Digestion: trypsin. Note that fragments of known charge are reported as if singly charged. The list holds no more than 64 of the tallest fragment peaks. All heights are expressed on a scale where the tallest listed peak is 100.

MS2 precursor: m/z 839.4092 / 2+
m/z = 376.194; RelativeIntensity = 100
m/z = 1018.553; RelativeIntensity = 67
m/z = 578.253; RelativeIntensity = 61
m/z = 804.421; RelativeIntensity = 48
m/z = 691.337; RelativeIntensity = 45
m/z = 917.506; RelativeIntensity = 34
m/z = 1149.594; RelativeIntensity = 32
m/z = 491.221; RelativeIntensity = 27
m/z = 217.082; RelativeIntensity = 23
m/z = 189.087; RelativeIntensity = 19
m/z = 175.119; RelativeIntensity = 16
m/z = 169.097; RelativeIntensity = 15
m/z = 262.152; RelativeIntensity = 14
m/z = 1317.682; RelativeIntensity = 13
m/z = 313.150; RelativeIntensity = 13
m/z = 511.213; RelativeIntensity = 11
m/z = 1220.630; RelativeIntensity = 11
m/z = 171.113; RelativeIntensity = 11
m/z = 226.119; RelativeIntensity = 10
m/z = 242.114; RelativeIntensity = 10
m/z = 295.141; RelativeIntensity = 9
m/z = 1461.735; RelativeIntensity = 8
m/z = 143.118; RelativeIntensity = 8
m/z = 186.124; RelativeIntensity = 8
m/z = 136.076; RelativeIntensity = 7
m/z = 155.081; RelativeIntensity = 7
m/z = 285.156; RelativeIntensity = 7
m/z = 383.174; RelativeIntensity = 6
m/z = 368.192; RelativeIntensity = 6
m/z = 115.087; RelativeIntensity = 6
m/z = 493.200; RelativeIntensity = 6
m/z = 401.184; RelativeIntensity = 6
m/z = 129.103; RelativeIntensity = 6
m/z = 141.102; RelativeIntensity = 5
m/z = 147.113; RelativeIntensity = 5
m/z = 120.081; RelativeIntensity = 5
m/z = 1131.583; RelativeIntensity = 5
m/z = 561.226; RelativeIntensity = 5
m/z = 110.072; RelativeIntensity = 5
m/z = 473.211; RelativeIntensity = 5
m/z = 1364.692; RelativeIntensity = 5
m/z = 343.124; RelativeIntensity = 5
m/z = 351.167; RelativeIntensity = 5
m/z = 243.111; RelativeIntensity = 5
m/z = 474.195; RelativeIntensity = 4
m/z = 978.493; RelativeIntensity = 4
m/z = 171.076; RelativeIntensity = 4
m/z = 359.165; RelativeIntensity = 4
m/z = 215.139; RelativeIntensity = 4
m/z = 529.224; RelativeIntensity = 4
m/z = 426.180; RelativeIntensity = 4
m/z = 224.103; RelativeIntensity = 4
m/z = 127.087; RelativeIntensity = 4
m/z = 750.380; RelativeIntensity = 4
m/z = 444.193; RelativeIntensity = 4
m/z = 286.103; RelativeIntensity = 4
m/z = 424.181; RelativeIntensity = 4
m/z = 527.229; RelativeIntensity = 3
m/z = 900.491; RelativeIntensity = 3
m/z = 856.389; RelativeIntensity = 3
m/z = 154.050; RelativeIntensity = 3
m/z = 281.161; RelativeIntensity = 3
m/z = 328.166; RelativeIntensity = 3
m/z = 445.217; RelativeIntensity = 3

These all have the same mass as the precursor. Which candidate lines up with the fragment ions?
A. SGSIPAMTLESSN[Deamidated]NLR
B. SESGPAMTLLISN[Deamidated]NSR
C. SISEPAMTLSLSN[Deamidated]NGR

Option B.

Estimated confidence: strong
Other candidates: SESGPAMTLLISNN[Deamidated]SR [very weak]
Labelled peaks under the best match: [(127.087, "int GP-CO"), (141.102, "int PA-CO"), (155.081, "int GP"), (169.097, "int PA"), (175.119, "y1+"), (189.087, "a2+"), (215.139, "int TL"), (217.082, "b2+"), (224.103, "int SGP-H2O"), (226.119, "int GPA"), (242.114, "int SGP"), (262.152, "y2+"), (286.103, "b3-H2O+"), (313.150, "int SGPA"), (343.124, "b4-H2O+"), (359.165, "y3-NH3+"), (376.194, "y3+"), (401.184, "int PAMT"), (473.211, "y4-H2O+"), (474.195, "y4-NH3+"), (491.221, "y4+"), (511.213, "b6-H2O+"), (529.224, "b6+"), (561.226, "y5-NH3+"), (578.253, "y5+"), (691.337, "y6+"), (804.421, "y7+"), (856.389, "b9-H2O+"), (917.506, "y8+"), (1018.553, "y9+"), (1131.583, "y10-H2O+"), (1149.594, "y10+"), (1220.630, "y11+"), (1317.682, "y12+"), (1461.735, "y14+")]